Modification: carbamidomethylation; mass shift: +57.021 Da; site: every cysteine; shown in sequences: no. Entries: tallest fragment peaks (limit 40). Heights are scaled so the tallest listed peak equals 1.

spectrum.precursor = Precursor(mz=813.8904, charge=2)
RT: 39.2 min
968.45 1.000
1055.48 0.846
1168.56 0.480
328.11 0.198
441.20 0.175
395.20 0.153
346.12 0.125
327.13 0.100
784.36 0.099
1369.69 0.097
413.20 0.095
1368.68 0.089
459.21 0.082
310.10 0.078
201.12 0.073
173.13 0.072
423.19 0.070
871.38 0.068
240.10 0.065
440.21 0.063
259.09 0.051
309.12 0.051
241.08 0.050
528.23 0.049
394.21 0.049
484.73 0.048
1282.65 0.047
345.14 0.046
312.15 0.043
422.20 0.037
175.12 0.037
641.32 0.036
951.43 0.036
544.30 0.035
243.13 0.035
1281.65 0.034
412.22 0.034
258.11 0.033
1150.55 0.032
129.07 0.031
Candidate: EQ[Deamidated]SILSPSPYEGYR
Estimated probability: 75%
Other possibilities: EQSILSPSPYEGYR selected as M+1, probability 25%
A deamidated peptide is hard to tell from a heavier isotope of the unmodified one.
Protein: Oxidative stress-induced growth inhibitor 1 (OSGIN1, Q9UJX0) | Neutral mass: 1625.766 Da
Matched peaks for the first candidate:
173.13: internal SI-CO
175.12: y1
201.12: internal SI
241.08: b2-H2O
259.09: b2
328.11: b3-H2O
346.12: b3
395.20: y3
441.20: b4-H2O
459.21: b4
484.73: y8(2+)
784.36: y6
951.43: y8-NH3
968.45: y8
1055.48: y9
1150.55: y10-H2O
1168.56: y10
1281.65: y11
1282.65: y11 isotope
1368.68: y12
1369.69: y12 isotope

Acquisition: The sample material stems from Homo sapiens. The proteins had been digested by trypsin. Method used for fragmentation: HCD.